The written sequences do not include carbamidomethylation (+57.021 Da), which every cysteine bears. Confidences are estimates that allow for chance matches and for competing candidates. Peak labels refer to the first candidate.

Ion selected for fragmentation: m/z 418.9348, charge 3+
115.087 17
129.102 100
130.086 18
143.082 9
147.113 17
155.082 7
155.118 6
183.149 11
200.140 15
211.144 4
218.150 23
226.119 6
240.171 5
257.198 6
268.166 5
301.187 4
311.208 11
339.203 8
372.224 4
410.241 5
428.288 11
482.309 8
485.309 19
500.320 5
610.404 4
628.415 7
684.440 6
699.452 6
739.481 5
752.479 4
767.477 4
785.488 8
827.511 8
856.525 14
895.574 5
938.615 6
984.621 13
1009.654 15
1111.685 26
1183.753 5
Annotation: {"147.113": "y1", "218.150": "y2", "428.288": "y4", "485.309": "y5", "684.440": "y7", "785.488": "y8", "856.525": "y9", "984.621": "y10", "1183.753": "y12", "143.082": "b2", "200.140": "b4^2", "699.452": "b7", "827.511": "b9", "129.102": "y1-H2O", "130.086": "y1-NH3", "767.477": "y8-H2O", "752.479": "b8-H2O", "115.087": "a2", "155.082": "internal GP", "183.149": "internal PI-CO", "211.144": "internal PI", "226.119": "internal AGP", "257.198": "internal KK", "268.166": "internal GPI", "301.187": "internal KAT", "339.203": "internal AGPI", "372.224": "internal ATKA"}
Possible sequences:
1. AAKKATKAGPIAK - 99%
Modifications: none
Molecular formula: C56H103N17O15
Monoisotopic mass: 1253.7820 Da
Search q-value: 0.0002
Protein: Probable elongation factor 1-beta/1-delta 2 (eef-1B.2, Q9U2H9)
Residues: 164-176
Taxon: Caenorhabditis elegans
Observed mass: 1253.783 Da
Peptide ends: one end was not made by the enzyme
Order taken from the database: P10-I11

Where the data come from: Sample organism: Caenorhabditis elegans. Conditions of this sample: strain: syp-4::ha(ie29); gfp::cosa-1(meIs8); genotype: HA-tagged SYP-4, GFP-tagged COSA-1; material: meiotic nuclei from germline; time: young adult (48 hours after L1); medium: peptone-enriched nematode growth medium with E. coli OP50; treatment: bait: anti-HA antibody (SYP-4::HA); extract: anti-HA immunoprecipitation, in-gel digestion. Protease: chymotrypsin.